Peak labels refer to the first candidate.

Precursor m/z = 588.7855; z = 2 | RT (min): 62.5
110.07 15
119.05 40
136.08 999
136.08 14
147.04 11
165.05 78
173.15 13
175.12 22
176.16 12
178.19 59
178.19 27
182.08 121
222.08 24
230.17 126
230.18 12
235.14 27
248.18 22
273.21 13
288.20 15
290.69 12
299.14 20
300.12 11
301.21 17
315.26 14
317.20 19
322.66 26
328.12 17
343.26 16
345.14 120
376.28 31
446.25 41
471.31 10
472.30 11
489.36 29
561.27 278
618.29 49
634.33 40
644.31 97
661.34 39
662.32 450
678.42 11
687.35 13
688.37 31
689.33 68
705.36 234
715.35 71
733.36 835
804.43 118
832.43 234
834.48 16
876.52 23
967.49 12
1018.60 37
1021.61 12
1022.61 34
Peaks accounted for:
imm. Y	136.08
y1	182.08
cleaved tag	230.17
b1	317.20
y2	345.14
b2	446.25
b3	561.27
a4	634.33
b4-H2O	644.31
b4	662.32
a5	705.36
b5-H2O	715.35
b5	733.36
a6	804.43
b6	832.43
Call: (+229.16)-SEDTAVYY
Certainty: very strong
Modifications: a TMT 6/10/11-plex tag on the N-terminus
Monoisotopic mass: 1175.5549 Da
Precursor mass error: +1.3 ppm
Share of listed intensity explained: 80%
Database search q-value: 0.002
Measured neutral mass: 1175.556 Da
Peptide ends: one end was not made by the enzyme
Stretches of unproven order: none

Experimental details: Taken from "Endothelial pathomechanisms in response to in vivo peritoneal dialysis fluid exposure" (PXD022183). The material is from Homo sapiens. The study examines how exposure to conventional glucose-based peritoneal dialysis fluid changes the proteome of peritoneal vascular endothelium. Omental arterioles were micro-dissected from biopsies of children on peritoneal dialysis and of age-matched controls with normal renal function, then compared by TMT multiplexed proteomics; a parallel in vitro endothelial cell model tested dialysis fluid with and without alanyl-glutamine. The enzyme used for digestion was trypsin. Instrument: Q Exactive (fragmentation by HCD).